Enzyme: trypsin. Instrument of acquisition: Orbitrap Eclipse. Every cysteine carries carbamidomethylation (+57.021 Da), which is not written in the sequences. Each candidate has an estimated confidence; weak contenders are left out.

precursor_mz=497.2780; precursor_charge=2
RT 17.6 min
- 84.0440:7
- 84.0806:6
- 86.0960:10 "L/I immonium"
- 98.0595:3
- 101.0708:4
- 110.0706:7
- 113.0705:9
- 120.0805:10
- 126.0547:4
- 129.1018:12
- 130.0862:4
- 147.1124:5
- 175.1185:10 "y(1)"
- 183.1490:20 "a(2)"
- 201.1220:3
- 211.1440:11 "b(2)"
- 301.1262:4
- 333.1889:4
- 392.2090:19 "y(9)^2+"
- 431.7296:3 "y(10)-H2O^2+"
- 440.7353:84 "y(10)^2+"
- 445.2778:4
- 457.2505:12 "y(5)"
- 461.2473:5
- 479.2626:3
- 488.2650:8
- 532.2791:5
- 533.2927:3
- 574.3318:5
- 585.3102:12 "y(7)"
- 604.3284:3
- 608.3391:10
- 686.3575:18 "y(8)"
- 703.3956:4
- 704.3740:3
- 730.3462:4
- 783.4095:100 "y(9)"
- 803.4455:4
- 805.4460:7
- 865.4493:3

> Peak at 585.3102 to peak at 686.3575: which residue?
gap=101.0473; residue=threonine (T); residue mass=101.0477

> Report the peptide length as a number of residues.
It contains 11 residues.

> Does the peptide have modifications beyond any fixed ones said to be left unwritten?
No modification to report.

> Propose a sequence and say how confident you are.
LPPTGAPAGGR
Match confidence: 99%

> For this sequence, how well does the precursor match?
Against the calculated m/z of 497.2774, the error is +1.1 ppm.

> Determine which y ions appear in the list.
y1, y5, y7, y8, y9 and y10.

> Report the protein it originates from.
S1/P1nuclease (TGME49_240280, A0A125YMH3), residues 419 to 429.

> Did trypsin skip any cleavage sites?
Zero missed sites.